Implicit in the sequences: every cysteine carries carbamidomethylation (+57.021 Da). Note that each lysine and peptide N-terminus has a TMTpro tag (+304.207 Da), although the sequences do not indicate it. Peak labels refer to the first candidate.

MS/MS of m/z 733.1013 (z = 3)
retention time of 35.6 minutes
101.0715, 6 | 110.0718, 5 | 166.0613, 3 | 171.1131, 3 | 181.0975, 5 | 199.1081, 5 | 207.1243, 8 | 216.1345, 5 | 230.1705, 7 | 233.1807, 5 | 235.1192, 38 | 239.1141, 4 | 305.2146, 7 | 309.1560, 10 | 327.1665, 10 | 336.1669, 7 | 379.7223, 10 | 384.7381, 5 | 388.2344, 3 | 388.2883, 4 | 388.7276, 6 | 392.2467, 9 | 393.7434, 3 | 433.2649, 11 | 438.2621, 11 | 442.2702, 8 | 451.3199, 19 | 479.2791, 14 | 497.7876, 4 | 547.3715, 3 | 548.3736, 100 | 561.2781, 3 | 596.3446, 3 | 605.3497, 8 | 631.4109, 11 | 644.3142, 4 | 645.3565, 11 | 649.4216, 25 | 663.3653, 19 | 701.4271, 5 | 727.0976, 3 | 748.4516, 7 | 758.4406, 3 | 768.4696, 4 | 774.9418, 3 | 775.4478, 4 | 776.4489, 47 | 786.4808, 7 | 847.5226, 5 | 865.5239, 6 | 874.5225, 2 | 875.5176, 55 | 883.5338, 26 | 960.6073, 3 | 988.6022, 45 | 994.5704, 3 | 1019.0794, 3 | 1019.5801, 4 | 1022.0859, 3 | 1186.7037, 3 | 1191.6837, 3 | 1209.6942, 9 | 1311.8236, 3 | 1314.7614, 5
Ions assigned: {"y1": 451.3199, "y2": 548.3736, "y3": 649.4216, "y4": 786.4808, "y4++": 393.7434, "y5": 883.5338, "y5++": 442.2702, "y8": 1209.6942, "y8++": 605.3497, "b1": 392.2467, "b2": 479.2791, "b4": 663.3653, "b5": 776.4489, "b6": 875.5176, "b7": 988.6022, "b9": 1186.7037, "b10": 1314.7614, "b12++": 774.9418, "y3-H2O": 631.4109, "y4-H2O": 768.4696, "y4-H2O++": 384.7381, "y5-H2O": 865.5239, "y5-H2O++": 433.2649, "y6-NH3": 994.5704, "y6-NH3++": 497.7876, "y8-H2O": 1191.6837, "y8-H2O++": 596.3446, "b4-H2O": 645.3565, "b5-H2O": 758.4406, "a5": 748.4516, "a6": 847.5226, "a7": 960.6073, "prec-H2O+++": 727.0976, "internal PT-CO": 171.1131, "internal PT-H2O": 181.0975, "internal PT": 199.1081, "internal PH-CO": 207.1243, "internal PH": 235.1192, "internal HT": 239.1141, "internal PTQ-H2O": 309.1560, "internal PTQ": 327.1665, "internal PHT": 336.1669, "internal PTQPH": 561.2781, "Q immonium": 101.0715, "H immonium": 110.0718, "intact tag": 305.2146, "b12++ M+1": 775.4478}
Call: SSPSLVLPTQPHTPK, 99%
Mods: only the fixed ones
Molecular formula: C87[13C]14H167N21[15N]4O28
Calculated monoisotopic mass: 2196.2763 Da
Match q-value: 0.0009
Organism: Homo sapiens
Specificity: one end was not made by the enzyme
Order taken from the database: P3-S4, P8-T9

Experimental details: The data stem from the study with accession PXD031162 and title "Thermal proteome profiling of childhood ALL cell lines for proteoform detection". Taxonomy: Homo sapiens. Experimental condition: material: cells; health: childhood B cell precursor acute lymphoblastic leukemia; extract: soluble protein after heat treatment; fraction: 57. The proteins had been digested by trypsin. Run on Q Exactive HF, fragmented with HCD.